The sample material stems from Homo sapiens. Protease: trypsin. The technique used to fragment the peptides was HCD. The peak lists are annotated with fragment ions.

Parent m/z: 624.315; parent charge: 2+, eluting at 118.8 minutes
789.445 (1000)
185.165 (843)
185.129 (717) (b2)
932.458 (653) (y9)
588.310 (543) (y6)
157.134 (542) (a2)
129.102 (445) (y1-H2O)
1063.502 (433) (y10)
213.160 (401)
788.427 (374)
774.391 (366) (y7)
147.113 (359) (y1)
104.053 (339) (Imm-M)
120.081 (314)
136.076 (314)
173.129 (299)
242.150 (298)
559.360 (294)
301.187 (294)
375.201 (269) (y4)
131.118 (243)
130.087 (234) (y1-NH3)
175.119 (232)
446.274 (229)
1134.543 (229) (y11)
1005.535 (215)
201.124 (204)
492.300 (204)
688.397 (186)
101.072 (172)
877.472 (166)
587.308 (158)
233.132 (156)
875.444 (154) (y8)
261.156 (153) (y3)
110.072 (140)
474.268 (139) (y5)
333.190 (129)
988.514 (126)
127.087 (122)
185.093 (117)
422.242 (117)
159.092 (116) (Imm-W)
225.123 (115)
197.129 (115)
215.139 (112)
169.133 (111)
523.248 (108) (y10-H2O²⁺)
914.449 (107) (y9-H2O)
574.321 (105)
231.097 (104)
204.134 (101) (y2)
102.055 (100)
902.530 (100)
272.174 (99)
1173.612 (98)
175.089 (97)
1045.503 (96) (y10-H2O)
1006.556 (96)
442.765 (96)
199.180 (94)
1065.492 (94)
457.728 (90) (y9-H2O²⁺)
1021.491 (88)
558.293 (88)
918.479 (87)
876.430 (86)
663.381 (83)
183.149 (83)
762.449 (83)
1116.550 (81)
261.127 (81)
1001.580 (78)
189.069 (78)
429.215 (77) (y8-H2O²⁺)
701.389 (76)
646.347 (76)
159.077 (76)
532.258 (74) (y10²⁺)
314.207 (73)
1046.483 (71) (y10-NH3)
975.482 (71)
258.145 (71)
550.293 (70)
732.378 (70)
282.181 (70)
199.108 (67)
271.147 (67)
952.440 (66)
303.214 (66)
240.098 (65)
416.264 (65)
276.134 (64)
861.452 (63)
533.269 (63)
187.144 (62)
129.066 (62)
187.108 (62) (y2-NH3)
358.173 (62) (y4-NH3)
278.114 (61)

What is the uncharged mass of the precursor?
The neutral mass is 1246.615 Da, from (m/z − 1.00728) × 2.

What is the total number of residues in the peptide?
The peptide has 12 residues.

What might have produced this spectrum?
IAMGTWNVNGGK (0.99)

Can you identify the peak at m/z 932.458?
m/z 932.458 corresponds to y9, i.e. the last 9 residues (GTWNVNGGK), charge 1+.

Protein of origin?
Synaptojanin-2 (SYNJ2, O15056), residues 532 to 543.